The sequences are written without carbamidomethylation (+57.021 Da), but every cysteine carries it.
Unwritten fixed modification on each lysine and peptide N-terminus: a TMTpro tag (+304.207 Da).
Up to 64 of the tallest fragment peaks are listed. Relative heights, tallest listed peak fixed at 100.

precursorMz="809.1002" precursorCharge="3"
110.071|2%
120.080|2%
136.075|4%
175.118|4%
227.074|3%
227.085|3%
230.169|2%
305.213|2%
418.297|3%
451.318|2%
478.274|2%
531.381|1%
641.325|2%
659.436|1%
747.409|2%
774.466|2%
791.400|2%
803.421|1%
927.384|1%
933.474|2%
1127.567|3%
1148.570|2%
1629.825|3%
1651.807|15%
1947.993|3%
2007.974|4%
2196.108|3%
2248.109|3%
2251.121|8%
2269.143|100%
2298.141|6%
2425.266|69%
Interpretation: LLQDNGQLGAGVAASPEVFGR and a sodium ion in place of a proton (+21.982 Da), position not fixed by the fragments
Confidence in the match: 0.40
Precursor neutral mass: 2424.279 Da
Fragment matches:
120.080	immonium F
175.118	y1
305.213	tag ion
418.297	b1
478.274	y4
531.381	b2
659.436	b3
791.400	y7
803.421	precursor-NH3^3
933.474	y9
1629.825	y17
1947.993	b17
2007.974	y20
2425.266	precursor

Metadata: Digestion was done with trypsin. Instrument | Orbitrap Exploris 480. These are deconvoluted peaks, so an ion of higher charge, the precursor included, can appear at its 1+ m/z.